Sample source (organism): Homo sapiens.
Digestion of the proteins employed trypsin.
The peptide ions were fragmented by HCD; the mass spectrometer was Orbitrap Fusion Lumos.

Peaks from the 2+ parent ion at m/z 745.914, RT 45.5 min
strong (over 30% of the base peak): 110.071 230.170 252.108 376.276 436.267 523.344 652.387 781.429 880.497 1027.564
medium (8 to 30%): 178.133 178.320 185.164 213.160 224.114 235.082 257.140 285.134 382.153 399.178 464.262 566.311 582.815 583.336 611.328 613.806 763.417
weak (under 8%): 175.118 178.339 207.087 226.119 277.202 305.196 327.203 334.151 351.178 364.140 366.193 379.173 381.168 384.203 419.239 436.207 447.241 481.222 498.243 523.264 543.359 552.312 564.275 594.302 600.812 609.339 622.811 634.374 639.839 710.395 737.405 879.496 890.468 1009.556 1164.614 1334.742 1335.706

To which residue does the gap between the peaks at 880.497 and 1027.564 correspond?
The separation is 147.067, consistent with phenylalanine (F) at residue mass 147.068.

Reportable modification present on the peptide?
Yes, list a TMT 6/10/11-plex tag on K10.

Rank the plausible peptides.
* LVNHFVEEFK[+229.1629] (confidence 99%)

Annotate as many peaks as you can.
Imm-H = 110.071, a(2) = 185.164, b(2) = 213.160, internal-NH-CO = 224.114, tag ion = 230.170, internal-NH = 252.108, internal-HF-CO = 257.140, internal-HF = 285.134, b(3) = 327.203, internal-VNH = 351.178, y(1) = 376.276, internal-HFV = 384.203, internal-NHF = 399.178, a(4) = 436.267, b(4) = 464.262, internal-VNHF = 498.243, y(2) = 523.344, y(7)(2+) = 582.815, a(5) = 583.336, b(5)-NH3 = 594.302, b(5) = 611.328, y(3)-H2O = 634.374, y(8)(2+) = 639.839, y(3) = 652.387, b(6) = 710.395, precursor-NH3(2+) = 737.405, y(4)-H2O = 763.417, y(4) = 781.429, y(5) = 880.497, y(6)-H2O = 1009.556, y(6) = 1027.564, y(7) = 1164.614

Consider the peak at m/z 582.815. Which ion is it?
m/z 582.815: y(7)(2+), the last 7 residues (HFVEEFK), charge 2+.

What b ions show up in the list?
b2, b3, b4, b5 and b6.